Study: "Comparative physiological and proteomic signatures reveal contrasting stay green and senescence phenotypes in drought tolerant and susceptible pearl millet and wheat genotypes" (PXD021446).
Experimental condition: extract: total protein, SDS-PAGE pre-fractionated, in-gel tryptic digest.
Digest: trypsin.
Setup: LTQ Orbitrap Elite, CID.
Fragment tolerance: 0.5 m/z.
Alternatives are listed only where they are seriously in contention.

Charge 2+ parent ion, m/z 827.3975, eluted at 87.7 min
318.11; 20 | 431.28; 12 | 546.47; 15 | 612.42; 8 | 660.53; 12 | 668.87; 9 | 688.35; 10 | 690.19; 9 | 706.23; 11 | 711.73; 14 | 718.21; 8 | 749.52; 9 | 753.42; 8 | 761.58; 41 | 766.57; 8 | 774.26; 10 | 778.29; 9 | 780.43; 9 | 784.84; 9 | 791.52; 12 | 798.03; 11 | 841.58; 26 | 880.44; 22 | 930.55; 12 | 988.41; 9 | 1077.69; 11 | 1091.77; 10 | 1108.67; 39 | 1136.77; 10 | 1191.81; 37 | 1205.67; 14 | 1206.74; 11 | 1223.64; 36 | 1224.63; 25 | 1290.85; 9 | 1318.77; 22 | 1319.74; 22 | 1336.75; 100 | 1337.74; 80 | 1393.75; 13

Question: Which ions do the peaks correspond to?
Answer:
318.11,y3
431.28,y4
546.47,y5
930.55,y8
1077.69,y9
1191.81,y10
1290.85,y11
880.44,b7
1108.67,b9
1223.64,b10
612.42,b10++
1336.75,b11
668.87,b11++
1393.75,b12
761.58,b13++
1205.67,b10-H2O
1318.77,b11-H2O
1206.74,b10-H2O isotope
1224.63,b10 isotope
1337.74,b11 isotope

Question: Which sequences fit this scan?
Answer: EAYVNFRDLDIGQN
Chance of being right: 99%
Alternative assignments: -

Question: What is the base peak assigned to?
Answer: m/z 1336.75 is assigned as b11, that is, the first 11 residues (EAYVNFRDLDI), charge 1+.

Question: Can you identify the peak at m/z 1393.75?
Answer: m/z 1393.75: b12, the first 12 residues (EAYVNFRDLDIG), charge 1+.

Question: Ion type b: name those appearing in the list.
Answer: b7, b9, b10, b11, b12 and b13.